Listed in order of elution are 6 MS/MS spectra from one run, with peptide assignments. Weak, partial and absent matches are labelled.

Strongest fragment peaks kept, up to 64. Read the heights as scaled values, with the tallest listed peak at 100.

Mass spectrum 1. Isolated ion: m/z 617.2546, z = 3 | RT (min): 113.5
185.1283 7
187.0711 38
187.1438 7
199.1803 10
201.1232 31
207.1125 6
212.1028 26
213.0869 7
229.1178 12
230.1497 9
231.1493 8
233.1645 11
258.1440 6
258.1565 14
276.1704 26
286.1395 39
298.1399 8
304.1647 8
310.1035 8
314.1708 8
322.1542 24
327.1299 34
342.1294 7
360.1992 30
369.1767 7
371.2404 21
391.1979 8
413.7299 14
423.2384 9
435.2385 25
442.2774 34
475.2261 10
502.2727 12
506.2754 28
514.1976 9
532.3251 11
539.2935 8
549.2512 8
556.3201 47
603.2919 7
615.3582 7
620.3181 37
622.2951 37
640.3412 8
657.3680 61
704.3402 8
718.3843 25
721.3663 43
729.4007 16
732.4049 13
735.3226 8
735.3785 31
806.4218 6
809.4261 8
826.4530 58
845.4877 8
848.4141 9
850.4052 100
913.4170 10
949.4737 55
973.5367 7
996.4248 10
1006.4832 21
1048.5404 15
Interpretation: unidentified
Neutral mass: 1848.742 Da

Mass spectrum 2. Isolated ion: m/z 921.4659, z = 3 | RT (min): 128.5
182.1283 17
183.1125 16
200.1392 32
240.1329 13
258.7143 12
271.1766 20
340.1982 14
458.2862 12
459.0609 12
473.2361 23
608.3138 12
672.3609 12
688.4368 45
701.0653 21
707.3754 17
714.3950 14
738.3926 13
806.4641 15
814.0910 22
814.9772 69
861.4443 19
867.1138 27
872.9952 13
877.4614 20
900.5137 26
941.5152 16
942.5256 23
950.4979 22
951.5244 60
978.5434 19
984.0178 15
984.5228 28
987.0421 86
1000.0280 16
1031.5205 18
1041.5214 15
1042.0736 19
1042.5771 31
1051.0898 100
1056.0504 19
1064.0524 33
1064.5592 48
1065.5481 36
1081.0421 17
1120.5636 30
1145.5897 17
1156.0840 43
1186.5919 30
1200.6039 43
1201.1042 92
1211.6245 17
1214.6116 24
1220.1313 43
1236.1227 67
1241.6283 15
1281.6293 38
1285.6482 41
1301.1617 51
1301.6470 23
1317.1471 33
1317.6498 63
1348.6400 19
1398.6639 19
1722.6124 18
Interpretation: no reliable match
Neutral mass: 2761.376 Da

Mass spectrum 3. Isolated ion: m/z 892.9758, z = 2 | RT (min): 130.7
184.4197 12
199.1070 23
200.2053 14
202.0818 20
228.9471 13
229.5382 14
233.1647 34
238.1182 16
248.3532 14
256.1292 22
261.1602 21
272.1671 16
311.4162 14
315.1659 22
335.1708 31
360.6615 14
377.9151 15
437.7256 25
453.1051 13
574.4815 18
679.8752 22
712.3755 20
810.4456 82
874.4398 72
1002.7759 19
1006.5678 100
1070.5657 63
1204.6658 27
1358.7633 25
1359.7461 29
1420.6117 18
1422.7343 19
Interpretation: none found
Neutral mass: 1783.937 Da

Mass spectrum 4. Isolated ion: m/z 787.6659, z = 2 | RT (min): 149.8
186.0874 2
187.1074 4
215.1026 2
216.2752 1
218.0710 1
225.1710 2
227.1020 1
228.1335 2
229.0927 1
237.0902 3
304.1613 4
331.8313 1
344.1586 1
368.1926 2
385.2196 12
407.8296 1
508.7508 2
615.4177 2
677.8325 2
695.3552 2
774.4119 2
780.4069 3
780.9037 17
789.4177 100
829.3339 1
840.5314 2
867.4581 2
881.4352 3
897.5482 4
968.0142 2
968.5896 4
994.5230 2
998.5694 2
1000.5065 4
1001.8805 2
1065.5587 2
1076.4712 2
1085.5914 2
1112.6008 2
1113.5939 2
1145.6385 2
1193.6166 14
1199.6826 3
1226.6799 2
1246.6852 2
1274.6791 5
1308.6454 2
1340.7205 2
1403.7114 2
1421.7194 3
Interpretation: unassigned
Neutral mass: 1573.317 Da

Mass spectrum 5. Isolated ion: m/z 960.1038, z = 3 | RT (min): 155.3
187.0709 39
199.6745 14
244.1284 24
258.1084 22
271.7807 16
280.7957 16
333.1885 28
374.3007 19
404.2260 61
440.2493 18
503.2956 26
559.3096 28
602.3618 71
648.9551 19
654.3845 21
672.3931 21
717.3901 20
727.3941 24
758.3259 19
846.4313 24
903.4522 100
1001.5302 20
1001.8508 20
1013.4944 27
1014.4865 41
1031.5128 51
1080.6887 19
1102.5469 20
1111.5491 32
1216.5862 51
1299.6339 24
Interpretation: no confident match
Neutral mass: 2877.290 Da
Seems to contain ions of: DAATGDNIFYGEFLM(ox)NAQGEDVVAGTR (3+), giving b2 187.0709, b3 258.1084, y3 333.1885, y4 404.2260, y5 503.2956, y6 602.3618, y7 717.3901, y8 846.4313, y9 903.4522, y10 1031.5128, y11 1102.5469, y12 1216.5862

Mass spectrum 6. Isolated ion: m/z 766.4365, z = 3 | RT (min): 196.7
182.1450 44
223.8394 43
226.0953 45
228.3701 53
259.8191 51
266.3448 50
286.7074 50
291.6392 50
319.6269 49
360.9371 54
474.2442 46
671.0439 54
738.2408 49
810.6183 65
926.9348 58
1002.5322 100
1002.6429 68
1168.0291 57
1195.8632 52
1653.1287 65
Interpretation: unidentified
Neutral mass: 2296.288 Da

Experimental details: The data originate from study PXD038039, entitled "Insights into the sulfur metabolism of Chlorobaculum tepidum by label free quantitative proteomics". The analysed material came from Chlorobaculum tepidum TLS. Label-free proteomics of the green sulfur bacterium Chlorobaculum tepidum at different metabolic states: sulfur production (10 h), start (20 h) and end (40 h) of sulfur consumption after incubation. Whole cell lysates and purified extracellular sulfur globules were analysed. Recorded for this sample: material: whole cell lysate; time: 40 hours post incubation. Peptides were produced with trypsin as the protease. Fragment ions were generated by HCD.